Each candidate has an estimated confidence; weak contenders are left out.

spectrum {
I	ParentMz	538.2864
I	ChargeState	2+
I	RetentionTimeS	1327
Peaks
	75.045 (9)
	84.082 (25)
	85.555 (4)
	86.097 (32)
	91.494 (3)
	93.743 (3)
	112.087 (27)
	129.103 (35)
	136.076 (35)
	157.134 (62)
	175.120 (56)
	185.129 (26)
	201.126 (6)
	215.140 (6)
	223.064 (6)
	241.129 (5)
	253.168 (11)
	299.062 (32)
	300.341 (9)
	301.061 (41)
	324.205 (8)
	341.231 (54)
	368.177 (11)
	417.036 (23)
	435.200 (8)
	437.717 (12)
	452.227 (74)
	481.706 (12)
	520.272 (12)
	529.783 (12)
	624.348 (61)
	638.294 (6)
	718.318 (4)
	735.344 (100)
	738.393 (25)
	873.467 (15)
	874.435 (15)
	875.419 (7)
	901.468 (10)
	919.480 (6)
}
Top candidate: ALRPADNYR (confident)
Modified residues: none
Formula: C46H74N16O14
Theoretical neutral mass: 1074.5570 Da
Matched intensity: 66%
Backbone bonds with an ion: 6 of 8
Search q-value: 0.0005
Protein: 60S ribosomal protein L34 (PF3D7_0710600, Q8IBY4)
Taxon: Plasmodium falciparum
Observed mass: 1074.558 Da
Peak identities: L/I immonium 86.097, R-NH3 immonium 112.087, Y immonium 136.076, a2 157.134, y1 175.120, b2 185.129, b3-NH3 324.205, b3 341.231, y6^2 368.177, y3-NH3 435.200, y7-NH3^2 437.717, y3 452.227, b6 624.348, y5 638.294, y6-NH3 718.318, y6 735.344, b7 738.393

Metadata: Source organism: Plasmodium falciparum 3D7. Recorded for this sample: strain: 3D7. Proteolytic enzyme: trypsin. The instrument in this experiment was Q Exactive HF-X; ions were fragmented by HCD.